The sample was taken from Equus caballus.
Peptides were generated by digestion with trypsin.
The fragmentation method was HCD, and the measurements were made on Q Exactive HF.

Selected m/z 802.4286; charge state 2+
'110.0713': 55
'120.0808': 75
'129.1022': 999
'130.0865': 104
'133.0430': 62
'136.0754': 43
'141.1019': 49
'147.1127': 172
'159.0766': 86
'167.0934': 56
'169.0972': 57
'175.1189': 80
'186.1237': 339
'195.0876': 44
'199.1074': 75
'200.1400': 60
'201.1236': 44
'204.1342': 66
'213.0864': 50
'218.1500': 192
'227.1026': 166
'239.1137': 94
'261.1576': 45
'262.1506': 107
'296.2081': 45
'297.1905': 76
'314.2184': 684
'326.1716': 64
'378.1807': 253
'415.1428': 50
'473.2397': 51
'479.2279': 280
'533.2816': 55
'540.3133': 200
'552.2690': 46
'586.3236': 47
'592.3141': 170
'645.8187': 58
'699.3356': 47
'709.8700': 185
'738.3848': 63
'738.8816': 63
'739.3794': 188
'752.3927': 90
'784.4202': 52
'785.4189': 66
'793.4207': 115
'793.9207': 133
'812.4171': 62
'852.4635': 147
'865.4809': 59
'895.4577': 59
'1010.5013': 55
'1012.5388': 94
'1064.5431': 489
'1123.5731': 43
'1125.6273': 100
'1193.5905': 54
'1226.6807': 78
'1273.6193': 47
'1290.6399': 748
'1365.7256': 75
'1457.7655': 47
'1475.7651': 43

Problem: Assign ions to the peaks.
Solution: 147.1127 y1, 218.1500 y2, 378.1807 y3, 479.2279 y4, 592.3141 y5, 739.3794 y6, 852.4635 y7, 1064.5431 y9, 1193.5905 y10, 1290.6399 y11, 645.8187 y11^2, 709.8700 y12^2, 1475.7651 y13, 738.3848 y13^2, 186.1237 b2, 314.2184 b3, 540.3133 b5, 752.3927 b7, 865.4809 b8, 1012.5388 b9, 1125.6273 b10, 1226.6807 b11, 129.1022 y1-H2O, 130.0865 y1-NH3, 200.1400 y2-H2O, 201.1236 y2-NH3, 1273.6193 y11-NH3, 169.0972 b2-NH3, 296.2081 b3-H2O, 297.1905 b3-NH3, 793.4207 prec-H2O^2, 793.9207 prec-NH3^2, 199.1074 internal-PE-CO, 213.0864 internal-PD, 227.1026 internal-PE, 261.1576 internal-IF, 326.1716 internal-PDI, 473.2397 internal-PDIF, 552.2690 internal-PEPDI, 586.3236 internal-PDIFL, 699.3356 internal-PEPDIF, 120.0808 F immonium, 133.0430 C(cam) immonium, 738.8816 y13^2+i

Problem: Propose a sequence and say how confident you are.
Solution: KGKPEPDIFLTC[Carbamidomethyl]AK [0.99]